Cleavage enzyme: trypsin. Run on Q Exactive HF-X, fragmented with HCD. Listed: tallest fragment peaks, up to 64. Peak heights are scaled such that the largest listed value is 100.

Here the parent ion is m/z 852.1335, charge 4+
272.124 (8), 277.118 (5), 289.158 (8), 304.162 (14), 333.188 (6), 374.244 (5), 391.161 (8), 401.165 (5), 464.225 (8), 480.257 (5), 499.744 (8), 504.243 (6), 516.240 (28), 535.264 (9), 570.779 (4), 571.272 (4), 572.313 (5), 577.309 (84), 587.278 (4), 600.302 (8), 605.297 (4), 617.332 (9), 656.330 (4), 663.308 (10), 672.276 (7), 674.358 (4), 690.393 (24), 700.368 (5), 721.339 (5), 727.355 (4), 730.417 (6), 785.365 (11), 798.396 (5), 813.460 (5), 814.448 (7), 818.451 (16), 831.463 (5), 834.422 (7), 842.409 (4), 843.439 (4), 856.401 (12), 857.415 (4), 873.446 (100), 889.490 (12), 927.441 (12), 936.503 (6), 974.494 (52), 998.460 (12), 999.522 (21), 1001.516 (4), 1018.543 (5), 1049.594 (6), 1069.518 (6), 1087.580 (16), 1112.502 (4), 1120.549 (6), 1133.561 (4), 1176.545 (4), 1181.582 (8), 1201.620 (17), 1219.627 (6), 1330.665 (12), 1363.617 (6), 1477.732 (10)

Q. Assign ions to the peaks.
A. y3 333.19, y4 480.26, y5 577.31, y5²⁺ 289.16, y6 690.39, y7 818.45, y8 889.49, y9 1018.54, y10 1133.56, y12 1363.62, b3 272.12, b4 401.17, b7 672.28, b8 785.37, b9 856.40, b10 927.44, b12 1069.52, y9-NH3 1001.52

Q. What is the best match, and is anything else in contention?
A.
  AEAEAEALAAAAAASEVEEEEDDDEAQLPFSAR (very strong)
Likely interfering peptide: ILFENLTPLFPDER/2 at m/z 852.45, with y2 304.16, b3 374.24, y4 516.24, b5 617.33, y5 663.31, b6 730.42, b7 831.46, y7 873.45, y8 974.49, y9 1087.58, y10 1201.62, y11 1330.67, y12 1477.73